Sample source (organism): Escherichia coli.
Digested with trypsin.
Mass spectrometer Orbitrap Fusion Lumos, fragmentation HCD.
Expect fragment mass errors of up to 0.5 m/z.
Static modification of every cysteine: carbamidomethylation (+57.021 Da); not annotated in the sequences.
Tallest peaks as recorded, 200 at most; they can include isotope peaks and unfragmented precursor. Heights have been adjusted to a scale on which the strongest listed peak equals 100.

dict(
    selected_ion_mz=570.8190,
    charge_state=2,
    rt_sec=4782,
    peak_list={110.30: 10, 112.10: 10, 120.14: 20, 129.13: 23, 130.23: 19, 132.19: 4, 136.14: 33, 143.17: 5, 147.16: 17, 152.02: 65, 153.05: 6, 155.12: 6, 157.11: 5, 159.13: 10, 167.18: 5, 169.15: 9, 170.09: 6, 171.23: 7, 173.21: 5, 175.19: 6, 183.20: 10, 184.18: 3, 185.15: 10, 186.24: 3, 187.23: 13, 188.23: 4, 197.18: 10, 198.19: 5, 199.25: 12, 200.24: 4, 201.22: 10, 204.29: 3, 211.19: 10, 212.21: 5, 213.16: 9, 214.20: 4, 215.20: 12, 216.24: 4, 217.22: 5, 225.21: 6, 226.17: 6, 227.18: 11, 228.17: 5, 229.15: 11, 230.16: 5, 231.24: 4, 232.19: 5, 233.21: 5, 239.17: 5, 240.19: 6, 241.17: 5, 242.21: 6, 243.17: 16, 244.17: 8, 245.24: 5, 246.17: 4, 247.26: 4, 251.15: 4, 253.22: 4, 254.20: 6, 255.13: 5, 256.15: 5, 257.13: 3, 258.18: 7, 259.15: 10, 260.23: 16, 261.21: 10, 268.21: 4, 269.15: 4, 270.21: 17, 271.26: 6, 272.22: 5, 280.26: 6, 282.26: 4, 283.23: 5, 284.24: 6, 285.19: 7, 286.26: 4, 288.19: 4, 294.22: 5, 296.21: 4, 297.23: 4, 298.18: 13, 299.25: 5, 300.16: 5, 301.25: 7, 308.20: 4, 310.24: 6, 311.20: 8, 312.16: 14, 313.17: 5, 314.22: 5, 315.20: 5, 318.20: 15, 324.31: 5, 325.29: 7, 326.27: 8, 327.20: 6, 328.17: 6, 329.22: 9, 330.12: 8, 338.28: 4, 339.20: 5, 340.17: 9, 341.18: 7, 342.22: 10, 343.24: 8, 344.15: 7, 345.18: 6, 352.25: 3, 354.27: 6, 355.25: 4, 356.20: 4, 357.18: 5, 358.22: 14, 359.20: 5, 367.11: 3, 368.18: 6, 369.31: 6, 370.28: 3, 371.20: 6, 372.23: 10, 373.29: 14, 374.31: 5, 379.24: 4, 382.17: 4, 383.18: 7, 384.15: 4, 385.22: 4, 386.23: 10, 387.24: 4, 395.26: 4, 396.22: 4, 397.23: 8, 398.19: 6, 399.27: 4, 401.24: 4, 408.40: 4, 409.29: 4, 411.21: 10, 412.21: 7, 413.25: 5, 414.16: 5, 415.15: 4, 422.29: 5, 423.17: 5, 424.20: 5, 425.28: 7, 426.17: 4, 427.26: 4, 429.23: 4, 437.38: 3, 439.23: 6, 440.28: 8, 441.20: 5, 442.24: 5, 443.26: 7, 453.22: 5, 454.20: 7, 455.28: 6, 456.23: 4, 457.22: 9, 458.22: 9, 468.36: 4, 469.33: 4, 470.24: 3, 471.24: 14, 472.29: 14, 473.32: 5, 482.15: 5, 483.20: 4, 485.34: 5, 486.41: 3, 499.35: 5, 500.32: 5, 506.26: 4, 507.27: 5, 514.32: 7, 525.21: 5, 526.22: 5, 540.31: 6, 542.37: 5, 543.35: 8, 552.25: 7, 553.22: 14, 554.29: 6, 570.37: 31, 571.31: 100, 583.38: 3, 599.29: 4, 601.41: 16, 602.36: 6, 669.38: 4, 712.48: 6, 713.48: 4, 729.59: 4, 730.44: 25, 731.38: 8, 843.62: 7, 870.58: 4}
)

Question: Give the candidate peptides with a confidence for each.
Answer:
1. (-17.03)-QWLEEVLLK, 0.99

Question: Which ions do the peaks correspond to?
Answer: 147.16 is y1 | 260.23 is y2 | 373.29 is y3 | 472.29 is y4 | 601.41 is y5 | 730.44 is y6 | 843.62 is y7 | 112.10 is b1 | 298.18 is b2 | 411.21 is b3 | 540.31 is b4 | 669.38 is b5 | 129.13 is y1-H2O | 242.21 is y2-H2O | 243.17 is y2-NH3 | 583.38 is y5-H2O | 270.21 is a2 | 383.18 is a3 | 159.13 is imm W | 374.31 is y3+i | 473.32 is y4+i | 602.36 is y5+i | 731.38 is y6+i

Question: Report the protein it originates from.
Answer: Trp operon repressor (trpR, P0A882), residues 98 to 106.

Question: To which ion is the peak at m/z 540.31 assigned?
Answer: At m/z 540.31 the ion is b4, which denotes the first 4 residues (QWLE), charge 1+.